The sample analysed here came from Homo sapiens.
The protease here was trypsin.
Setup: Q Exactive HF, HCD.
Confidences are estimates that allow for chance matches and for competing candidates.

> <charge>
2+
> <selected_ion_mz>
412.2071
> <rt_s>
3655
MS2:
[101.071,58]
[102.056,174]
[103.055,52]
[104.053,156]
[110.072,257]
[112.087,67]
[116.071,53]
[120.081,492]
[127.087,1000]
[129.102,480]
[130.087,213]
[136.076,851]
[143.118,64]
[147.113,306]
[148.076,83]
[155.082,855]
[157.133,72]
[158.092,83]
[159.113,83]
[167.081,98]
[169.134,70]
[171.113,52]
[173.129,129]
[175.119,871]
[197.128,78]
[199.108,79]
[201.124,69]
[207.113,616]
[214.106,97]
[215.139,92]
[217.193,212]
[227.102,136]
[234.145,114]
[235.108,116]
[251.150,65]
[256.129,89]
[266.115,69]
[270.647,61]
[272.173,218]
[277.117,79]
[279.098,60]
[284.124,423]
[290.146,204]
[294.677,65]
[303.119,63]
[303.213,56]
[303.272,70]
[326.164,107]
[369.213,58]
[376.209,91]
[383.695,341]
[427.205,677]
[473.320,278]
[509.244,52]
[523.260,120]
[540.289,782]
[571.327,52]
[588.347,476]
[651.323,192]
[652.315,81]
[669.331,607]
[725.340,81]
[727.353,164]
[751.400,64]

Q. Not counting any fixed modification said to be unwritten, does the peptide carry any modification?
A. The answer is no.

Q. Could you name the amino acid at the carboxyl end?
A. That is arginine (R).

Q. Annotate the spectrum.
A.
| m/z | ion |
|---|---|
| 102.06 | imm E |
| 110.07 | imm H |
| 112.09 | imm R-NH3 |
| 127.09 | a2 |
| 155.08 | b2 |
| 158.09 | y1-NH3 |
| 175.12 | y1 |
| 199.11 | internal-PE-CO |
| 227.10 | internal-PE |
| 251.15 | internal-LH |
| 256.13 | a3 |
| 266.12 | b3-H2O |
| 270.65 | y4^2 |
| 284.12 | b3 |
| 290.15 | y2 |
| 326.16 | y5-H2O^2 |
| 383.70 | y6^2 |
| 427.21 | y3 |
| 523.26 | y4-NH3 |
| 540.29 | y4 |
| 651.32 | y5-H2O |
| 669.33 | y5 |

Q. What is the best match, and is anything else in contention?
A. GPELHDR
Assignment confidence: 0.99
Runners-up: none

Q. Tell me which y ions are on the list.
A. y1, y2, y3, y4, y5 and y6.

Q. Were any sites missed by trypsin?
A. Zero.

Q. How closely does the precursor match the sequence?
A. The expected m/z is 412.2065, making the error +1.5 ppm.